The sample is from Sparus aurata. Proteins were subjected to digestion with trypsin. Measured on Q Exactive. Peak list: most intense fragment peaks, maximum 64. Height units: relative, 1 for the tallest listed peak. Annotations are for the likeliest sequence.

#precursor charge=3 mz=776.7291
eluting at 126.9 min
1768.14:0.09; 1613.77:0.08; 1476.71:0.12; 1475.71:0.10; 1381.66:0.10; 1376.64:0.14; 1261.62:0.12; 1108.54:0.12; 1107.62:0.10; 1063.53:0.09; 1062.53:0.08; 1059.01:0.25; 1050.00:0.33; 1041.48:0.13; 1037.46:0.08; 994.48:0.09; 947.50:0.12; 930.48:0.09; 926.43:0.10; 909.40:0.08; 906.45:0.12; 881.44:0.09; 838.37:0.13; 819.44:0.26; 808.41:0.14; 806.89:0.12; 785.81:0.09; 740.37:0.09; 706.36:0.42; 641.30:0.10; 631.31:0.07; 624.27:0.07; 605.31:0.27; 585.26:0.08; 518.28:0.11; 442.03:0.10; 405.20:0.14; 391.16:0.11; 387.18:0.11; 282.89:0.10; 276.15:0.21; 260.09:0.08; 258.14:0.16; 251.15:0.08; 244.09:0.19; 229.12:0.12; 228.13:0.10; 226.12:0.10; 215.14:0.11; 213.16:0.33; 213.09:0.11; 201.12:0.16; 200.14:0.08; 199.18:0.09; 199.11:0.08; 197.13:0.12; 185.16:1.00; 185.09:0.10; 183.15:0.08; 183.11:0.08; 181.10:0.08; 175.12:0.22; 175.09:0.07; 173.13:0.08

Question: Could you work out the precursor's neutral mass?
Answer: Using (m/z − 1.00728) × 3, the mass is 2327.165 Da.

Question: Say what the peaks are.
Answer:
y2: 276.15
y3: 405.20
y4: 518.28
y5: 605.31
y6: 706.36
y7: 819.44
y8: 947.50
y9: 1062.53
y11: 1261.62
y11++: 631.31
y12: 1376.64
y13: 1475.71
y14++: 806.89
y17++: 994.48
b2: 213.16
b12: 1381.66
y2-H2O: 258.14
y3-H2O: 387.18
y8-NH3: 930.48
y18-NH3++: 1050.00
a2: 185.16
internal SL-CO: 173.13
internal SL-H2O: 183.11
internal LT-H2O: 197.13
internal VQ-CO: 200.14
internal SL: 201.12
internal LT: 215.14
internal VQ: 228.13
internal QD: 244.09
internal LH: 251.15
internal QDF: 391.16
y9 13C: 1063.53
y13 13C: 1476.71

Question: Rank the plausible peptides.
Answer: LVQDFLHVDAQDQLTSLEEK
Chance of being right: 0.99

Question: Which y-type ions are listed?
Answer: y2, y3, y4, y5, y6, y7, y8, y9, y11, y12, y13, y14 and y17.

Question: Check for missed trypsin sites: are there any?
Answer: None were missed.